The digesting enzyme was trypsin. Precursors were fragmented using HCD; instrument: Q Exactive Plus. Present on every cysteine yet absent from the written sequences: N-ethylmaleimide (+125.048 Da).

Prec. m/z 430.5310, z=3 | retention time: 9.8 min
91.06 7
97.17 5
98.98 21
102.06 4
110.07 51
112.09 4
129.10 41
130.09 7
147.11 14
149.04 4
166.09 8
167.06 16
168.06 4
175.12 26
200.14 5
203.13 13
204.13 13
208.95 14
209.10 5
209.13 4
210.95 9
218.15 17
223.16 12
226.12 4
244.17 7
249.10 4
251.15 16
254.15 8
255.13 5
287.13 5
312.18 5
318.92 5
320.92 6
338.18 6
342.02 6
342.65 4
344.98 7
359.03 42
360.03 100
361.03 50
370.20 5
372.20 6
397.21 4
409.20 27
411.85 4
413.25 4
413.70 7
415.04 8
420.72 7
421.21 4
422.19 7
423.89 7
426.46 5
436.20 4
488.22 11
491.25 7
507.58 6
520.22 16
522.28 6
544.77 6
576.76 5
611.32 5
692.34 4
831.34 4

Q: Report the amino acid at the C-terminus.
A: Arginine [R].

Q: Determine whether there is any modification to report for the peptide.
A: Yes, it has oxidation on M8.

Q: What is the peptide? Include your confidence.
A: HLHAEEHM(ox)NR, 99%

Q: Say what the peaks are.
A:
mz,ion
175.12,y1
436.20,y3
287.13,y4++
831.34,y6
520.22,y8++
576.76,y9++
251.15,b2
372.20,y3-CH4SO
255.13,y4-CH4SO++
342.65,y5-H2O++
488.22,y8-CH4SO++
544.77,y9-CH4SO++
370.20,b3-H2O
223.16,a2
409.20,parent-CH4SO+++
102.06,Imm-E
110.07,Imm-H
112.09,Imm-R-NH3